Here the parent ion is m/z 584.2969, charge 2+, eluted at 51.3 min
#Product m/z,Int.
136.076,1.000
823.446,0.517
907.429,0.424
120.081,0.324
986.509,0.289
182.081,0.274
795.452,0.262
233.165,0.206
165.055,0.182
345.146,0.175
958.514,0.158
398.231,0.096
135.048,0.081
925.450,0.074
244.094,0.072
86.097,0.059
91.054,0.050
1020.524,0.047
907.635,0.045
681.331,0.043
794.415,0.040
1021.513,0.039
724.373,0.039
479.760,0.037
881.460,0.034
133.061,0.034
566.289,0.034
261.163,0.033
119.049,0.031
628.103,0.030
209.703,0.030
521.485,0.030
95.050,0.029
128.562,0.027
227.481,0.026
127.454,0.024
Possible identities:
  FLYRSGVYY	99%
Modified residues: none
Share of listed intensity explained: 78%
Bonds covered: 5 of 8
Source protein: Cathepsin S (CTSS, P25774)
Residues: 260-268
Protein's organism: Homo sapiens
Assigned peaks:
  86.097 imm(L/I)
  120.081 imm(F)
  136.076 imm(Y)
  182.081 y1
  233.165 a2
  261.163 b2
  345.146 y2
  724.373 b6
  795.452 a7
  823.446 b7
  907.429 y7
  958.514 a8
  986.509 b8
  1020.524 y8

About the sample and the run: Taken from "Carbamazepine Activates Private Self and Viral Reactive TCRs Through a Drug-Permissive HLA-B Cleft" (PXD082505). Organism(s): Homo sapiens. Experimental condition: strain: 721.221 B-lymphoblastoid cell line (monoallelic HLA); material: cells; genotype: HLA-B*15:02; treatment: no drug; extract: HLA class I-bound peptides (W6/32 immunoprecipitation, acid elution). Digestion: none; peptides measured without protease treatment. Instrument: Orbitrap Fusion (fragmentation by HCD).